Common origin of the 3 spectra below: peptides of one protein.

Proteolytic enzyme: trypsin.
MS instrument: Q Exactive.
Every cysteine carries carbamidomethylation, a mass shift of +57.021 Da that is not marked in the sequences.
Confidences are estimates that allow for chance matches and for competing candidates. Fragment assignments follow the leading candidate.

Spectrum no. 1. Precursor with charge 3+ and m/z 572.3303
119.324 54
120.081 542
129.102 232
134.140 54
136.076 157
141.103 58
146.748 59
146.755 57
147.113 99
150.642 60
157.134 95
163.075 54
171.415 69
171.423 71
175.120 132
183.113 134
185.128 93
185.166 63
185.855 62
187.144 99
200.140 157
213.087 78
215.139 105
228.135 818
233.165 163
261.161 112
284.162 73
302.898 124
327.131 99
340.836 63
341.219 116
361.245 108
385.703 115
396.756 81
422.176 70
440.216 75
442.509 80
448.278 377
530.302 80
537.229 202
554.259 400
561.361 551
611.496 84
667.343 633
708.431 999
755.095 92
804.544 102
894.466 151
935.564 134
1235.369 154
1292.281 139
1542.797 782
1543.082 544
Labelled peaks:
* 147.113 = y1
* 361.245 = y3
* 448.278 = y4
* 561.361 = y5
* 708.431 = y6
* 935.564 = y8
* 228.135 = b2
* 341.219 = b3
* 667.343 = b7
* 894.466 = b9
* 129.102 = y1-H2O
* 200.140 = a2
* 187.144 = internal-TL-CO
* 213.087 = internal-PD
* 215.139 = internal-TL
* 233.165 = internal-IF-CO
* 261.161 = internal-IF
* 327.131 = internal-PDGG
* 440.216 = internal-NLPD
* 554.259 = internal-PDGGLN
* 120.081 = F immonium
First choice: INLPDGGLNIFISTLK
Confidence: 0.99
Also possible: none

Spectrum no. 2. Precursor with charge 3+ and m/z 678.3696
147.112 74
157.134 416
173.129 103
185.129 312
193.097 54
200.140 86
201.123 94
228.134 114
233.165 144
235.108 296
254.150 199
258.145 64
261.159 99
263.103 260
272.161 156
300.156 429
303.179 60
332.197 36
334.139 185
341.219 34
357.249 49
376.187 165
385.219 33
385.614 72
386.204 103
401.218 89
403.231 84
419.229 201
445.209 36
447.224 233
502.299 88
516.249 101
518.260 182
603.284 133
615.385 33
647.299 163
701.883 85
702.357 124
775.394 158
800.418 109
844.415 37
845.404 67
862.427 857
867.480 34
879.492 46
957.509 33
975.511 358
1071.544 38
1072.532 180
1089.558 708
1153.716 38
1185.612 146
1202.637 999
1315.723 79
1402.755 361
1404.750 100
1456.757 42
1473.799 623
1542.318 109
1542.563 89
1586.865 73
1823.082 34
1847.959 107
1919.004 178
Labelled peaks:
* 147.112 = y1
* 403.231 = y3
* 518.260 = y4
* 647.299 = y5
* 775.394 = y6
* 862.427 = y7
* 975.511 = y8
* 1089.558 = y9
* 1202.637 = y10
* 1315.723 = y11
* 1402.755 = y12
* 701.883 = y12++
* 1473.799 = y13
* 1586.865 = y14
* 867.480 = y15++
* 185.129 = b2
* 300.156 = b3
* 447.224 = b4
* 258.145 = y2-NH3
* 385.219 = y3-H2O
* 386.204 = y3-NH3
* 844.415 = y7-H2O
* 845.404 = y7-NH3
* 957.509 = y8-H2O
* 1071.544 = y9-H2O
* 1072.532 = y9-NH3
* 1185.612 = y10-NH3
* 1456.757 = y13-NH3
* 157.134 = a2
* 272.161 = a3
* 419.229 = a4
* 173.129 = internal-SI-CO
* 200.140 = internal-LN-CO
* 201.123 = internal-SI
* 228.134 = internal-LN
* 233.165 = internal-FI-CO
* 235.108 = internal-DF-CO
* 261.159 = internal-FI
* 263.103 = internal-DF
* 332.197 = internal-FIA
* 334.139 = internal-ADF
* 341.219 = internal-ILN
* 376.187 = internal-DFI
First choice: IADFIASILNISKEDQQK
Confidence: 0.99
Also possible: none

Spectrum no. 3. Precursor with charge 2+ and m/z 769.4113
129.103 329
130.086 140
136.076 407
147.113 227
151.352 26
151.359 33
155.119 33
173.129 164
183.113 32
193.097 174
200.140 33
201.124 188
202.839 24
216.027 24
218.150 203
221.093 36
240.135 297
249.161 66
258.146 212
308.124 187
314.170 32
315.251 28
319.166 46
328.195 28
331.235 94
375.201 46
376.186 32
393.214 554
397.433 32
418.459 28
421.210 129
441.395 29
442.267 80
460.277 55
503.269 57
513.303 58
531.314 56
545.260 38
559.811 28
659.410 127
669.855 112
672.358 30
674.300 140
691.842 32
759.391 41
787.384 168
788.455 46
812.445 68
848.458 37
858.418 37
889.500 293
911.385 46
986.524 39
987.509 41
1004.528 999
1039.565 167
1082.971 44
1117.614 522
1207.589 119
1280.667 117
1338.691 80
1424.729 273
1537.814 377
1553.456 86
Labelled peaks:
* 147.113 = y1
* 218.150 = y2
* 331.235 = y3
* 460.277 = y4
* 531.314 = y5
* 659.410 = y6
* 788.455 = y7
* 889.500 = y8
* 1004.528 = y9
* 1117.614 = y10
* 1280.667 = y11
* 1424.729 = y13
* 201.124 = b2
* 258.146 = b3
* 421.210 = b4
* 1207.589 = b11
* 129.103 = y1-H2O
* 130.086 = y1-NH3
* 200.140 = y2-H2O
* 442.267 = y4-H2O
* 513.303 = y5-H2O
* 986.524 = y9-H2O
* 987.509 = y9-NH3
* 183.113 = b2-H2O
* 240.135 = b3-H2O
* 173.129 = a2
* 393.214 = a4
* 1537.814 = p
* 193.097 = internal-GY-CO
* 221.093 = internal-GY
* 308.124 = internal-SGY
* 314.170 = internal-AEI
* 136.076 = Y immonium
First choice: LSGYIDTEKAEIAK
Confidence: 0.99
Also possible: none

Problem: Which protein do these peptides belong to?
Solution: Lon protease (lon, A0A0B7GSF2, Treponema phagedenis).

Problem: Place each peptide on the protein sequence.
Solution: INLPDGGLNIFISTLK (136-151), IADFIASILNISKEDQQK (220-237), LSGYIDTEKAEIAK (547-560).

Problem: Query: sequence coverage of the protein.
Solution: Residues covered: 48; residues in the protein: 839; coverage: 6%.